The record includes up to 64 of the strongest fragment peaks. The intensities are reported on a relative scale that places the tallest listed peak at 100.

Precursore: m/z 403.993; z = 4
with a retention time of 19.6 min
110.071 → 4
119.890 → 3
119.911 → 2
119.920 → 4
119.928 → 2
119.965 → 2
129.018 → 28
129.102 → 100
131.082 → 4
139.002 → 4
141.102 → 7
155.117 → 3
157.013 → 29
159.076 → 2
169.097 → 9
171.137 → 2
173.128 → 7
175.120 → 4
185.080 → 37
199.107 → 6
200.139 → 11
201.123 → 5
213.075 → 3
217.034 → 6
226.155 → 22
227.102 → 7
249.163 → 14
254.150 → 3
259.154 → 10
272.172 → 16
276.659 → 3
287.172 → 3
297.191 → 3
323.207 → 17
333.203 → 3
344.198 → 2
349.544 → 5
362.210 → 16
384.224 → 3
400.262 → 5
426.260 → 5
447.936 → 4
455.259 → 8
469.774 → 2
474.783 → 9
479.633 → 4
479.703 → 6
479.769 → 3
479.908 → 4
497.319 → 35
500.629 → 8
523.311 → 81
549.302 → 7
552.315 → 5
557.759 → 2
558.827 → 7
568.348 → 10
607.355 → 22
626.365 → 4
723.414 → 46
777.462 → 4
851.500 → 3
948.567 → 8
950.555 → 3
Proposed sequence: LSAKPAPPKPEPKPR
ID confidence: 95%
Also possible: none
Mods: none | Elemental formula: C74H125N21O19 | Calculated mass: 1611.9461 Da | Explained intensity: 59% | Cleavages seen: 12 of 14 | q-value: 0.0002 | Protein's organism: Homo sapiens | Neutral mass: 1611.943 Da | Order not shown by the fragments: A3-K4, P5-A6
Fragment ions: 175.120: y1+; 272.172: y2+; 497.319: y4+; 249.163: y4++; 626.365: y5+; 723.414: y6+; 362.210: y6++; 851.500: y7+; 426.260: y7++; 948.567: y8+; 474.783: y8++; 523.311: y9++; 500.629: y14+++; 201.123: b2+; 400.262: b4+; 568.348: b6+; 333.203: b7++; 558.827: b11++; 607.355: b12++; 447.936: b13+++; 254.150: b3-H2O+; 173.128: a2+; 131.082: int(SA-CO); 141.102: int(PA-CO); 159.076: int(SA); 169.097: int(PA); 199.107: int(PE-CO); 200.139: int(AK); 226.155: int(KP); 227.102: int(PE); 287.172: int(SAK); 297.191: int(AKP); 323.207: int(PPK); 384.224: int(SAKP); 549.302: int(PPKPE)

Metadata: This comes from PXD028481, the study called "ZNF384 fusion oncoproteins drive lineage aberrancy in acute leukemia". Taxon: Homo sapiens. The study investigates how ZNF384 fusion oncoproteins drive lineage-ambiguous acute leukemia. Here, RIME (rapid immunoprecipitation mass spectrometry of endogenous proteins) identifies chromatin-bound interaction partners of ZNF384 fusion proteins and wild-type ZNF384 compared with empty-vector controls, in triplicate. The protein sample was treated with trypsin for digestion. Acquisition details: instrument Q Exactive, fragmentation HCD.